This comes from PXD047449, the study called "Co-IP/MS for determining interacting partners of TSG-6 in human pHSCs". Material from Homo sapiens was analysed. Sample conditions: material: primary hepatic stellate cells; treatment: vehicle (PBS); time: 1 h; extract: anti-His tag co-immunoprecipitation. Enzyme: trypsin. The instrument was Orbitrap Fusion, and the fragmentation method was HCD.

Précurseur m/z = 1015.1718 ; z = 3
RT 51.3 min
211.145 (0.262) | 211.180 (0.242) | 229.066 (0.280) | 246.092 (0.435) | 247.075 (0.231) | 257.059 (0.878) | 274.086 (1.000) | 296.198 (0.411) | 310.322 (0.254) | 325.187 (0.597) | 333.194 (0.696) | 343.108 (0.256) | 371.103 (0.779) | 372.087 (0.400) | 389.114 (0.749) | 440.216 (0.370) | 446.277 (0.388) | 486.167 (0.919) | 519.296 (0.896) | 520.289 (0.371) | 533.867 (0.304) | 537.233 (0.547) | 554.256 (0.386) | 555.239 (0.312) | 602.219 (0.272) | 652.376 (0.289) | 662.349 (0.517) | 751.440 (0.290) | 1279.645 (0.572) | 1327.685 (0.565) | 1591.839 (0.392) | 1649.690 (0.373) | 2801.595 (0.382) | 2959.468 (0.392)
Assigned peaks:
internal-PL: 211.145
a_2: 246.092
internal-MD: 247.075
b_2-NH3: 257.059
b_2: 274.086
internal-PLN: 325.187
y_2: 333.194
b_3-H2O: 371.103
b_3-NH3: 372.087
b_3: 389.114
internal-DPLN: 440.216
y_3: 446.277
b_4: 486.167
internal-PLNDN: 554.256
y_5: 662.349
Putative IDs:
  [Formyl]-NMDPLNDNIATLLHQSSDKFVSELWK, 0.35
  something else, 0.65
Neutral mass: 3042.494 Da